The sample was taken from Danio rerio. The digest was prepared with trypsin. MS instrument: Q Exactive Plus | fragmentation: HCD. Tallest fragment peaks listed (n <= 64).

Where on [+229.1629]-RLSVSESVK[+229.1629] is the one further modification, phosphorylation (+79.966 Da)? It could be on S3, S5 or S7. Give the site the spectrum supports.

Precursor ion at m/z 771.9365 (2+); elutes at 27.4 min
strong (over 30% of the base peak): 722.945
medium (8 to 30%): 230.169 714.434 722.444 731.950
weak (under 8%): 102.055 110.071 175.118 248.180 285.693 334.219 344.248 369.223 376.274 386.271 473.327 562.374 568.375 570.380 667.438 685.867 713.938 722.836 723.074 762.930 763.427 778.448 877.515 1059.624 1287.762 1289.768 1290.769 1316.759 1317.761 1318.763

With the modification at S3, the peptide reads [+229.1629]-RLS[+79.9663]VSESVK[+229.1629]. What is seen for y5 at 778.448 and y6 at 877.515 fits S3 and does not fit S5. The evidence from y3 at 562.374, y5 at 778.448 and y6 at 877.515 fits S3 and not S7.

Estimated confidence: firm, 99%
Explained peaks: 102.055 is immonium E, 230.169 is tag ion, 376.274 is y1, 386.271 is b1, 562.374 is y3, 568.375 is b3-H3PO4, 667.438 is b4-H3PO4, 722.945 is precursor-H3PO4^2, 762.930 is precursor-H2O^2, 763.427 is precursor-NH3^2, 778.448 is y5, 877.515 is y6, 1059.624 is y8-H3PO4